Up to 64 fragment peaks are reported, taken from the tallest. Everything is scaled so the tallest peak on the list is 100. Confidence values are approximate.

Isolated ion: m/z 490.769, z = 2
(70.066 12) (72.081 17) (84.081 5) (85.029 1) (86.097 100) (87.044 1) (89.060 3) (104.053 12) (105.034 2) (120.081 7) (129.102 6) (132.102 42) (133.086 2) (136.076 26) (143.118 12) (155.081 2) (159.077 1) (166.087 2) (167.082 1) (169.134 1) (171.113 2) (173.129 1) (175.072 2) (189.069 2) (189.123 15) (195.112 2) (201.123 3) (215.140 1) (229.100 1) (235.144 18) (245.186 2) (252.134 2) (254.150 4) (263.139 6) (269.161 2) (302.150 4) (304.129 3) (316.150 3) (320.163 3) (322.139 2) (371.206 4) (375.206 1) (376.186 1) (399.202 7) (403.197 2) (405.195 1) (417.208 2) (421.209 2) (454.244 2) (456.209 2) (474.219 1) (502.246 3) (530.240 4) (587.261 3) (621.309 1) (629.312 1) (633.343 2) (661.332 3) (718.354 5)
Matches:
1. VYGTLSDLL, probability 98%
Modified residues: none
Formula: C45H73N9O15
Calculated monoisotopic mass: 979.5226 Da
Share of listed intensity explained: 62%
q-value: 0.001
Protein: BTB/POZ domain-containing protein KCTD9 (KCTD9, Q7L273)
Residues: 20-28
Observed mass: 979.523 Da
Residues the ladder does not order: V1-Y2, L5-D7
What each peak is:
72.081 V immonium
86.097 L/I immonium
132.102 y1
136.076 Y immonium
159.077 int GT
173.129 int LS-CO
201.123 int LS
215.140 int TL
235.144 a2
245.186 y2
263.139 b2
302.150 b3-H2O
304.129 int YGT-H2O
316.150 int LSD
320.163 b3
322.139 int YGT
403.197 b4-H2O
421.209 b4

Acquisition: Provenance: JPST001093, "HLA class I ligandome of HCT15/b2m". The sample comes from Homo sapiens. Immunopeptidomics study profiling the HLA class I ligandome (peptides presented by HLA class I) of the colorectal cancer cell line HCT15 carrying beta-2-microglobulin (HCT15/b2m). HLA class I complexes were immunoprecipitated with the W6/32 antibody and the eluted peptides analysed by LC-MS/MS; a single run is deposited. Was there a digestion step? No, the peptides were measured without protease treatment. Spectra were acquired on Q Exactive.